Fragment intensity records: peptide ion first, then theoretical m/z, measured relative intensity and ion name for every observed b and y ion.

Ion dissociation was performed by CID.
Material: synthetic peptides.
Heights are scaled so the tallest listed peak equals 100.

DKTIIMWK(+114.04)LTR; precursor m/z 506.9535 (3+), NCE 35
173.092 2 b3++
175.119 15 y1
229.634 4 b4++
244.129 9 b2
276.167 33 y2
316.198 18 y4++
345.177 5 b3
351.696 5 b6++
389.251 94 y3
409.238 94 y5++
444.736 7 b7++
458.261 24 b4
474.758 100 y6++
531.300 26 y7++
565.805 24 b8++
571.345 51 b5
587.842 10 y8++
622.347 9 b9++
631.389 62 y4
638.366 45 y9++
672.871 18 b10++
702.385 52 b6
817.468 33 y5
888.465 15 b7
948.508 9 y6
1061.592 2 y7

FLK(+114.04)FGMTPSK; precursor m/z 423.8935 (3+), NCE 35
147.113 5 y1
166.102 6 y3++
216.626 22 y4++
234.145 11 y2
252.152 10 b3++
261.160 29 b2
282.147 9 y5++
310.657 12 y6++
325.687 25 b4++
331.198 100 y3
354.197 29 b5++
384.191 13 y7++
432.245 67 y4
470.241 43 b7++
503.298 16 b3
505.260 50 y8++
518.768 3 b8++
561.802 8 y9++
563.286 23 y5
620.307 32 y6
650.366 19 b4
707.388 11 b5
767.376 2 y7
838.428 11 b6
939.476 2 b7

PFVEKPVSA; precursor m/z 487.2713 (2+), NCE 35
177.087 7 y2
245.128 52 b2
344.197 14 b3
373.208 12 y4
399.231 11 b7++
438.745 3 y8++
442.747 18 b8++
473.239 13 b4
501.303 12 y5
601.334 4 b5
630.346 34 y6
729.414 100 y7
797.456 13 b7
876.483 18 y8
884.488 2 b8

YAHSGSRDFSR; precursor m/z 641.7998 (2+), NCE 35
262.151 3 y2
372.167 5 b3
380.180 2 b7++
384.193 2 y6++
409.219 64 y3
412.704 1 y7++
437.694 6 b8++
456.220 2 y8++
459.199 3 b4
511.228 1 b9++
516.220 15 b5
524.246 8 y4
524.750 16 y9++
554.744 4 b10++
560.268 8 y10++
603.252 12 b6
759.353 8 b7
767.379 4 y6
824.401 3 y7
874.380 100 b8
911.433 3 y8
1021.449 2 b9
1108.481 8 b10

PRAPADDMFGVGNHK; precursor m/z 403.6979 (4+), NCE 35
147.113 2 y1
163.103 2 b3++
185.440 2 y5+++
199.611 1 y3++
211.629 15 b4++
228.122 8 y4++
247.148 36 b5++
253.470 1 y7+++
254.161 10 b2
277.656 13 y5++
284.172 6 y2
297.150 9 y8+++
304.661 47 b6++
306.167 23 y6++
325.198 19 b3
335.492 3 y9+++
362.175 44 b7++
373.834 9 y10+++
379.701 46 y7++
397.513 7 y11+++
398.215 3 y3
427.695 29 b8++
429.864 12 y12+++
445.221 37 y8++
453.543 4 y13+++
455.236 79 y4
489.226 4 b14+++
493.288 17 b5
501.229 11 b9++
502.735 56 y9++
505.577 14 y14+++
529.740 81 b10++
554.305 14 y5
560.248 100 y10++
579.274 4 b11++
595.767 22 y11++
608.315 9 b6
611.326 35 y6
644.293 3 y12++
723.342 14 b7
758.394 6 y7
854.383 7 b8

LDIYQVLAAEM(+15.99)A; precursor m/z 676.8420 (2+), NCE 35
237.090 11 y2
342.202 4 b3
366.133 15 y3
437.170 48 y4
505.266 7 b4
508.207 78 y5
621.291 100 y6
633.324 52 b5
720.360 26 y7
732.393 70 b6
845.477 89 b7
848.418 11 y8
916.514 78 b8
987.551 26 b9
1011.482 7 y9
1116.594 11 b10

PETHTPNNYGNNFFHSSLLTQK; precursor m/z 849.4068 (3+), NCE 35
301.697 3 y5++
328.150 6 b3
332.158 1 b6++
345.213 1 y6++
376.219 9 y3
388.729 3 y7++
389.180 1 b7++
457.259 6 y8++
465.209 4 b4
489.303 6 y4
527.733 3 b9++
530.793 6 y9++
556.244 4 b10++
566.257 15 b5
602.387 6 y5
604.327 7 y10++
613.265 6 b11++
661.349 15 y11++
663.310 7 b6
670.287 9 b12++
689.419 13 y6
718.370 16 y12++
743.821 12 b13++
746.881 15 y13++
776.451 30 y7
777.353 18 b7
817.355 72 b14++
828.412 43 y14++
885.434 12 y15++
891.396 4 b8
913.510 24 y8
929.401 4 b16++
942.455 10 y16++
972.917 6 b17++
990.982 100 y17++
1029.459 9 b18++
1041.506 22 y18++
1054.459 10 b9
1060.579 22 y9
1086.001 25 b19++
1110.035 13 y19++
1111.480 3 b10
1136.525 10 b20++
1160.559 19 y20++
1200.554 15 b21++
1207.647 12 y10
1225.523 4 b11
1321.690 3 y11
1339.566 3 b12
1435.733 3 y12
1492.754 3 y13
1633.703 1 b14

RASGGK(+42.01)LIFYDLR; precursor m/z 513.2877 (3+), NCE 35
175.119 1 y1
283.650 2 y4++
288.203 7 y2
300.167 13 b6++
357.184 64 y5++
403.230 10 y3
413.251 92 b8++
413.727 51 y6++
470.269 8 y7++
486.785 61 b9++
566.293 44 y4
568.317 14 b10++
583.832 3 y9++
599.326 16 b6
625.830 8 b11++
682.372 5 b12++
712.410 38 b7
713.362 100 y5
825.494 15 b8
826.446 28 y6
939.530 6 y7

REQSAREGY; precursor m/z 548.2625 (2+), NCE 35
182.081 20 y1
239.103 27 y2
286.151 33 b2
286.643 7 b5++
364.694 100 b6++
414.210 13 b3
429.215 67 b7++
457.726 20 b8++
470.212 93 y8++
501.242 27 b4
524.246 33 y4
572.279 33 b5
595.283 13 y5
682.315 20 y6
810.374 33 y7
939.417 60 y8

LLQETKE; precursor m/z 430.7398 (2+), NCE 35
148.060 13 y1
227.175 40 b2
276.155 4 y2
317.656 20 y5++
355.234 11 b3
357.213 9 b6++
374.198 6 y6++
377.203 9 y3
484.277 6 b4
506.246 21 y4
585.324 10 b5
634.304 100 y5
713.419 25 b6
747.388 7 y6

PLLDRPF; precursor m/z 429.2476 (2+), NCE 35
166.086 1 y1
211.144 28 b2
263.139 2 y2
298.182 4 b5++
324.228 7 b3
346.708 2 b6++
380.721 2 y6++
419.240 15 y3
439.255 2 b4
534.267 17 y4
595.356 4 b5
647.351 100 y5
760.435 15 y6

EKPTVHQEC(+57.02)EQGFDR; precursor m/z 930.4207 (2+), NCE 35
555.314 1 b5
584.738 3 y9++
622.294 6 y5
653.267 3 y10++
692.373 4 b6
753.326 3 y12++
785.851 3 b13++
801.852 100 y13++
865.899 40 y14++
911.368 15 y7
949.474 1 b8
1040.410 6 y8
1168.469 9 y9
1305.528 33 y10
1366.606 3 b11
1404.596 3 y11
1602.697 3 y13
1685.722 6 b14

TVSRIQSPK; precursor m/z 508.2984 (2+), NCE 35
147.113 13 y1
201.123 27 b2
244.166 87 y2
331.198 33 y3
386.719 13 b7++
408.240 27 y7++
435.246 27 b8++
444.257 60 b4
457.775 60 y8++
459.256 53 y4
557.341 13 b5
572.340 47 y5
685.399 53 b6
728.441 13 y6
772.431 100 b7
815.473 53 y7
869.484 33 b8